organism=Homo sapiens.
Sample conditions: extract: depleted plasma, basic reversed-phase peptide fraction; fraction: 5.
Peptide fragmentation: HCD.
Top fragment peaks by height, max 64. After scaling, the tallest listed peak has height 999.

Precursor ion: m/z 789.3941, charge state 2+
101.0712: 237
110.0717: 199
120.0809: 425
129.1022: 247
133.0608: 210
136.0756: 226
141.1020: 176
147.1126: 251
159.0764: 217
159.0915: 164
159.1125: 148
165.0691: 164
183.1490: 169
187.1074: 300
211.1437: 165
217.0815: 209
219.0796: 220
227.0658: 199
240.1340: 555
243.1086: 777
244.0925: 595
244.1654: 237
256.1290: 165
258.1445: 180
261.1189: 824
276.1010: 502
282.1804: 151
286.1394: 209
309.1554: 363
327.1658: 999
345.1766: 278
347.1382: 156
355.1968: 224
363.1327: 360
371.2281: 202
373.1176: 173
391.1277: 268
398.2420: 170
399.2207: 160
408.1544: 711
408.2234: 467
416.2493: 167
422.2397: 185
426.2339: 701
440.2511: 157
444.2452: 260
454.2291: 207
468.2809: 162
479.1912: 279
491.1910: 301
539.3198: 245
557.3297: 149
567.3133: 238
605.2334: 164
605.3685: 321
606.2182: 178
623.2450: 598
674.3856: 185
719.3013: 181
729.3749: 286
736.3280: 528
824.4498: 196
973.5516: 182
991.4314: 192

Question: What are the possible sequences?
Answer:
- ASVSVLGDILGSAM[Oxidation]QN	high, 99%

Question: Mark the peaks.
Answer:
101.07: Q immonium
133.06: y1+
159.08: b2+
159.11: internal-SV-CO
187.11: internal-SV
219.08: internal-AM[Oxidation]
240.13: b3-H2O+
243.11: y2-H2O+
244.09: y2-NH3+
258.14: b3+
261.12: y2+
276.10: internal-M[Oxidation]Q
286.14: internal-LGD
327.17: b4-H2O+
345.18: b4+
347.14: internal-AM[Oxidation]Q
363.13: internal-GSAM[Oxidation]
371.23: internal-ILGS
391.13: y3-NH3+
399.22: internal-LGDI
408.15: y3+
416.25: a5+
426.23: b5-H2O+
444.25: b5+
479.19: y4+
539.32: b6-H2O+
557.33: b6+
605.23: y6-H2O+
606.22: y6-NH3+
623.25: y6+
719.30: y7-NH3+
729.37: b8+
736.33: y7+
824.45: b9-H2O+

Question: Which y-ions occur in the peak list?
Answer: y1, y2, y3, y4, y6 and y7.

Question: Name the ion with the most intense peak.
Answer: The ion b4-H2O+ accounts for m/z 327.1658: the first 4 residues (ASVS), charge 1+ after loss of water.